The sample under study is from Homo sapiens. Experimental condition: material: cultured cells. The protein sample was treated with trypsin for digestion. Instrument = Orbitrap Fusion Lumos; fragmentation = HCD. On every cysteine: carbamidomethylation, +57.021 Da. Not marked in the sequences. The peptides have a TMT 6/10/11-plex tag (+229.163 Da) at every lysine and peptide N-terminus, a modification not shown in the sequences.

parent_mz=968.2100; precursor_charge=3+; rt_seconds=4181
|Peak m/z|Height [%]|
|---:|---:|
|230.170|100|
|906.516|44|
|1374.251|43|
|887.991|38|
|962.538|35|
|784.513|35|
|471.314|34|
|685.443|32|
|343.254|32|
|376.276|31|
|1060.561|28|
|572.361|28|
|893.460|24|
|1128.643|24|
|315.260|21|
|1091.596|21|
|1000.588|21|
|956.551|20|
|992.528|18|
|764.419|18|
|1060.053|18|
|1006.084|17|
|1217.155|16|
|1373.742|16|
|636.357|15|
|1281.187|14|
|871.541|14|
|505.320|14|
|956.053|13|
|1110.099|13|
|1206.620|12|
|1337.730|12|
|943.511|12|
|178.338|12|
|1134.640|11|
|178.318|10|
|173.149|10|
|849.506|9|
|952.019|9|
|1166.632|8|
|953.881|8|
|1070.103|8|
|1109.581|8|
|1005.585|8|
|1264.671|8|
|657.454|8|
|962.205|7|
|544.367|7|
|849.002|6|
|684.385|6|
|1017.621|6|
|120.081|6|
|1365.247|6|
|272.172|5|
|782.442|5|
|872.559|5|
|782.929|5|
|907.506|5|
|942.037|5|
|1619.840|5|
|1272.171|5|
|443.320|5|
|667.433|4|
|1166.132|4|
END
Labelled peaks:
m/z 376.276: y1
m/z 505.320: y2
m/z 636.357: y3
m/z 764.419: y4
m/z 893.460: y5
m/z 992.528: y6
m/z 1091.596: y7
m/z 1206.620: y8
m/z 782.442: y9^2+
m/z 887.991: y11^2+
m/z 952.019: y12^2+
m/z 1060.053: y14^2+
m/z 1109.581: y15^2+
m/z 1166.132: y16^2+
m/z 343.254: b1
m/z 471.314: b2
m/z 572.361: b3
m/z 685.443: b4
m/z 784.513: b5
m/z 871.541: b6
m/z 1000.588: b7
m/z 1128.643: b8
m/z 849.002: b11^2+
m/z 906.516: b12^2+
m/z 956.053: b13^2+
m/z 1005.585: b14^2+
m/z 1070.103: b15^2+
m/z 943.511: y12-NH3^2+
m/z 1272.171: y18-NH3^2+
m/z 667.433: b4-H2O
m/z 315.260: a1
m/z 443.320: a2
m/z 544.367: a3
m/z 657.454: a4
m/z 962.205: parent-H2O^3+
m/z 962.538: parent-NH3^3+
m/z 684.385: PNKD internal
m/z 230.170: intact tag
m/z 849.506: b11^2+ isotope
m/z 956.551: b13^2+ isotope
m/z 1006.084: b14^2+ isotope
m/z 1060.561: y14^2+ isotope
m/z 1166.632: y16^2+ isotope
Candidate peptides:
#1 LQTLVSEQPNKDVVEQMEK (very strong)
Mods: only the fixed ones; Backbone bonds with an ion: 17 of 18; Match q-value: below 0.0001; Protein's organism: Homo sapiens; Stretches of unproven order: P9-N10